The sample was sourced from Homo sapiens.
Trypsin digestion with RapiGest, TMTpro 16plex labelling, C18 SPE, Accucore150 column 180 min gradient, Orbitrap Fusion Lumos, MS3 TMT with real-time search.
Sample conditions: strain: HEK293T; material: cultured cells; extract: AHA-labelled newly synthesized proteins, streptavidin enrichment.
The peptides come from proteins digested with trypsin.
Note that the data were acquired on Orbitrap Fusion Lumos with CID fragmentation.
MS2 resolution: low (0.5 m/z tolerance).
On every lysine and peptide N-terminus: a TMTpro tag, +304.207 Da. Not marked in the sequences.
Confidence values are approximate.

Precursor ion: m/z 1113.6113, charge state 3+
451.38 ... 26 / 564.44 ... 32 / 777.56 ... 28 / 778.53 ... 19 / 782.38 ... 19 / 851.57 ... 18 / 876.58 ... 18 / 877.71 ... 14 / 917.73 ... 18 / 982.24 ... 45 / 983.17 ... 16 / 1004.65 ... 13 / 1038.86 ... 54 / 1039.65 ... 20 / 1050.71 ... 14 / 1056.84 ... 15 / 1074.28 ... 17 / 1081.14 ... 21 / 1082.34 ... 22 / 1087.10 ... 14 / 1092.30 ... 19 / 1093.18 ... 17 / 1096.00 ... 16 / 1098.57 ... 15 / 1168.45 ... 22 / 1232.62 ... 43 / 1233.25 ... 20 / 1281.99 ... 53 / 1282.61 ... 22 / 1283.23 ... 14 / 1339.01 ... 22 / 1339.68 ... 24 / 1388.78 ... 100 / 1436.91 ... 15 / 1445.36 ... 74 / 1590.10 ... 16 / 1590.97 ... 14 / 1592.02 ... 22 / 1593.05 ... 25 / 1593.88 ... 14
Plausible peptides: {"KNPGVGNGDDEAAELMQQVNVLK": 0.99}
PTMs: only the fixed ones; Elemental formula: C125[13C]21H243N33[15N]6O46S; Mass error: -0.0 ppm; Matched intensity: 39%; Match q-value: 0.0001; From protein: Microtubule-associated protein RP/EB family member 1 (MAPRE1, Q15691); Residues: 182-204; Organism: Homo sapiens; Order not fixed by the main ion series: K1-N2, P3-A13, M16-Q17
Fragment assignments:
451.38  y(1)
564.44  y(2)
777.56  y(4)
851.57  b(2)
876.58  y(5)
917.73  b(13) 2+
982.24  b(14) 2+
1004.65  y(6)
1038.86  b(15) 2+
1168.45  b(17) 2+
1232.62  b(18) 2+
1281.99  b(19) 2+
1339.01  b(20) 2+